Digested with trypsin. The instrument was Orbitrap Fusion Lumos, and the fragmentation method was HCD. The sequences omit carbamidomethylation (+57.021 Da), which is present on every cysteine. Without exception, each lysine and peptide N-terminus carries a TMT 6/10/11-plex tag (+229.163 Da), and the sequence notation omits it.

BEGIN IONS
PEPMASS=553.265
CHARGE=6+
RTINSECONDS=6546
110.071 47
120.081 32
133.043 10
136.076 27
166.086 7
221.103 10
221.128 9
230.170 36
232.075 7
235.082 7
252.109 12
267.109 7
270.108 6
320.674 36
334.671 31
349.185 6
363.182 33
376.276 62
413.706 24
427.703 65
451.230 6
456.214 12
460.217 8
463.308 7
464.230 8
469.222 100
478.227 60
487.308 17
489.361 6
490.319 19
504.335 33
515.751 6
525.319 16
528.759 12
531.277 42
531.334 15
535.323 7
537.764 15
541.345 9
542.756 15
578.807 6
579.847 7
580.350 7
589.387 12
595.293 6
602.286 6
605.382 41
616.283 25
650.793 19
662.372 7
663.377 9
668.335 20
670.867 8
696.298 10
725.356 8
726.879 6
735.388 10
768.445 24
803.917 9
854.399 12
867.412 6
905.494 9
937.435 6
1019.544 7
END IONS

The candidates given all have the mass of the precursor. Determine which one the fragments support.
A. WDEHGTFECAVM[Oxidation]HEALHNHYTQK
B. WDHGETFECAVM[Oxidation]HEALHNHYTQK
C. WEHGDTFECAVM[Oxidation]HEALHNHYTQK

WDHGETFECAVM[Oxidation]HEALHNHYTQK (B). Matched fragment ions of the b and y series: 16 for A, 19 for B and 15 for C.

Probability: 99%
Peak assignments: 469.222 [b6-H2O++] | 427.703 [b5++] | 376.276 [y1+] | 478.227 [b6++] | 110.071 [imm H] | 531.277 [b2+] | 605.382 [y3+] | 230.170 [whole tag] | 363.182 [b4++] | 504.335 [y2+] | 120.081 [imm F] | 334.671 [b3++] | 136.076 [imm Y] | 616.283 [b8++] | 768.445 [y4+] | 668.335 [b3+] | 487.308 [y2-NH3+] | 542.756 [b7-H2O++] | 854.399 [b5+] | 252.109 [int. HN] | 696.298 [b9++] | 133.043 [imm C(cam)] | 735.388 [y10++] | 803.917 [y11++] | 670.867 [y9++] | 725.356 [b4+] | 267.109 [int. HE] | 232.075 [int. CA] | 1019.544 [y6+] | 937.435 [b6-H2O+] | 726.879 [y10-NH3++] | 451.230 [int. HEAL] | 578.807 [y7++]